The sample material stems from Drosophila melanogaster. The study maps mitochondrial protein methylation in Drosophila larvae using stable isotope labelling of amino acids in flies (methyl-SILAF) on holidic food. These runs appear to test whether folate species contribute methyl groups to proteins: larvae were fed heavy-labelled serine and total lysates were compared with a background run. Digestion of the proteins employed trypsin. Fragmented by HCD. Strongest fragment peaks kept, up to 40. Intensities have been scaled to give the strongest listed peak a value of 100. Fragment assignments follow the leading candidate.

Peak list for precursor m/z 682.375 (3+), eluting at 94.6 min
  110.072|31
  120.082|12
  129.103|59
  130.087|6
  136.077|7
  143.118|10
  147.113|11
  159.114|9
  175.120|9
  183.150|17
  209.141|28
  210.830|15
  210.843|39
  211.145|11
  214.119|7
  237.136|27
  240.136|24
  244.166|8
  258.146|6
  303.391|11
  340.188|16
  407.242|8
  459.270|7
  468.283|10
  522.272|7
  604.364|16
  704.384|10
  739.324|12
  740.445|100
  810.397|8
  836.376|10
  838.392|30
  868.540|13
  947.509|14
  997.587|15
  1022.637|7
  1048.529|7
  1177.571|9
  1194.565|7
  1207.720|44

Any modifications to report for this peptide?
Yes - deamidation on N5 and carbamidomethylation on C6.

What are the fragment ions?
110.07  H immonium
175.12  y1+
183.15  internal PI-CO
209.14  a2+
211.15  internal PI
237.14  b2+
240.14  internal EK-H2O
258.15  internal EK
340.19  internal PIE
407.24  b4+
459.27  y4+
468.28  internal PIEK
522.27  b5+
604.36  y11++
739.32  b7+
740.45  y7+
810.40  a8+
838.39  b8+
868.54  y8+
997.59  y9+
1048.53  b10+
1177.57  b11+
1207.72  y11+

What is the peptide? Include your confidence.
HVGLN(+0.98)C(+57.02)GVPIEKPALGINR
Match confidence: 98%
Next best: none in contention